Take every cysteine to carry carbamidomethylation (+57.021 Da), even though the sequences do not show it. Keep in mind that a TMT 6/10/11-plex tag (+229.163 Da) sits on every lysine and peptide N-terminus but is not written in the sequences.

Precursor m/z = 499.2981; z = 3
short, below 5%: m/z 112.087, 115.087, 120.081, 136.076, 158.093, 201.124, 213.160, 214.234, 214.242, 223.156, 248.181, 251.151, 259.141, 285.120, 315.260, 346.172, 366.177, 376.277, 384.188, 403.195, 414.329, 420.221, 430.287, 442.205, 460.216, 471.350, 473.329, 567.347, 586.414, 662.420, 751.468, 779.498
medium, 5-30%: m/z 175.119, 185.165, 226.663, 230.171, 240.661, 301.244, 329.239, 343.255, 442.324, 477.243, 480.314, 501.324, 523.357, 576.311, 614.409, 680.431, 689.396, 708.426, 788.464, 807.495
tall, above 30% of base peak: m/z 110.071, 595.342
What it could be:
  IHDIVLVGGSTR: toss-up
  IHDLVLVGGSTR: toss-up
Leucine and isoleucine cannot be told apart here.
Observed mass: 1494.872 Da
What each peak is, assuming the first: 175.12: y1, 420.22: y4, 477.24: y5, 576.31: y6, 689.40: y7, 788.46: y8, 343.26: b1, 480.31: b2, 240.66: b2 2+, 595.34: b3, 708.43: b4, 807.50: b5, 567.35: b9 2+, 158.09: y1-NH3, 259.14: y2-NH3, 346.17: y3-NH3, 403.20: y4-NH3, 460.22: y5-NH3, 501.32: b7-H2O 2+, 315.26: a1, 680.43: a4, 779.50: a5, 185.17: internal IV-CO, 213.16: internal IV, 366.18: internal HDI, 110.07: H immonium, 112.09: R-NH3 immonium, 230.17: cleaved tag

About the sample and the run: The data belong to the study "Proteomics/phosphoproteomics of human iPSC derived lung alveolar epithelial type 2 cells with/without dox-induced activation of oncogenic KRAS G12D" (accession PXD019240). The sample was sourced from Homo sapiens. Conditions of this sample: strain: iPSC line with NKX2-1 GFP and SFTPC tdTomato reporters; material: iPSC-derived alveolar epithelial type 2 cells; genotype: doxycycline-inducible KRAS G12D in AAVS1; extract: whole proteome; tmt mix: doxycycline vs vehicle. Digestion of the proteins employed trypsin. MS instrument: Q Exactive HF-X. The peak lists were processed by MaxQuant, which moves fragments of known charge to their 1+ m/z.